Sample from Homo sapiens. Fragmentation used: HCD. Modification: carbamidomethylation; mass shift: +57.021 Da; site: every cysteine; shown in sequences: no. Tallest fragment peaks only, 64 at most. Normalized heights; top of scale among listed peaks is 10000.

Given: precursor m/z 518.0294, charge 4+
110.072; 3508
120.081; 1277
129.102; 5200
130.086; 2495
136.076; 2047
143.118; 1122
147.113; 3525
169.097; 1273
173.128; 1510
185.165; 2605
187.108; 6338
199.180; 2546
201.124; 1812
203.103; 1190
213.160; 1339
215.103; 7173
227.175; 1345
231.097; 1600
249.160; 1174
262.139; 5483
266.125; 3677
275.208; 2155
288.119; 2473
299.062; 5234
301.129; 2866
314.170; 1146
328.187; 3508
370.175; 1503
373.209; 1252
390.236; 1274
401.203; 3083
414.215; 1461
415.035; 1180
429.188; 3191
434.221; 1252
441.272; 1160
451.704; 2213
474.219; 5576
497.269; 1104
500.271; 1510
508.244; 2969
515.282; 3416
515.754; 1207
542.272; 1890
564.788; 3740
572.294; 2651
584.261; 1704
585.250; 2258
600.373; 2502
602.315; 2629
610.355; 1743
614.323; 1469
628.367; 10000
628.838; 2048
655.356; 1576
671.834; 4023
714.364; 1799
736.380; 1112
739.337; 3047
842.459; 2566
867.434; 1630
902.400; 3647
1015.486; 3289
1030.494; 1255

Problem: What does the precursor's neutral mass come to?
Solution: The m/z less the proton mass (1.00728), all multiplied by 4, is 2068.088 Da.

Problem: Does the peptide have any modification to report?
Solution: No, none to report.

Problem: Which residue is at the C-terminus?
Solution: Lysine (K).

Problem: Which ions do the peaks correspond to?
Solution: 147.113 (y(1)+) | 262.139 (y(2)+) | 474.219 (y(4)+) | 739.337 (y(6)+) | 370.175 (y(6)++) | 902.400 (y(7)+) | 451.704 (y(7)++) | 1015.486 (y(8)+) | 508.244 (y(8)++) | 564.788 (y(9)++) | 614.323 (y(10)++) | 671.834 (y(11)++) | 515.282 (b(5)+) | 628.367 (b(6)+) | 842.459 (b(8)+) | 129.102 (y(1)-H2O+) | 130.086 (y(1)-NH3+) | 585.250 (y(5)-NH3+) | 497.269 (b(5)-H2O+) | 610.355 (b(6)-H2O+) | 600.373 (a(6)+) | 173.128 (int(VT-CO)) | 185.165 (int(LV-CO)) | 187.108 (int(VD-CO)) | 199.180 (int(IL-CO)) | 201.124 (int(VT)) | 203.103 (int(TE-CO)) | 213.160 (int(LV)) | 215.103 (int(VD)) | 227.175 (int(IL)) | 231.097 (int(TE)) | 266.125 (int(HQ)) | 288.119 (int(TEG)) | 301.129 (int(YH)) | 314.170 (int(VDV)) | 328.187 (int(LVD)) | 390.236 (int(ILY)) | 401.203 (int(TEGL)) | 414.215 (int(LYH)) | 429.188 (int(YHQ)) | 441.272 (int(DVIL)) | 542.272 (int(LYHQ)) | 110.072 (H immonium) | 136.076 (Y immonium)

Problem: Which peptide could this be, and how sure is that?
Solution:
* KVTEGLVDVILYHQPDDK | very high

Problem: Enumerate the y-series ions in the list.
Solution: y1, y2, y4, y6, y7, y8, y9, y10 and y11.

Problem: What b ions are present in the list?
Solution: b5, b6 and b8.

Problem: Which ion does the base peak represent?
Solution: That's b(6)+ at m/z 628.367, in other words the first 6 residues (KVTEGL), charge 1+.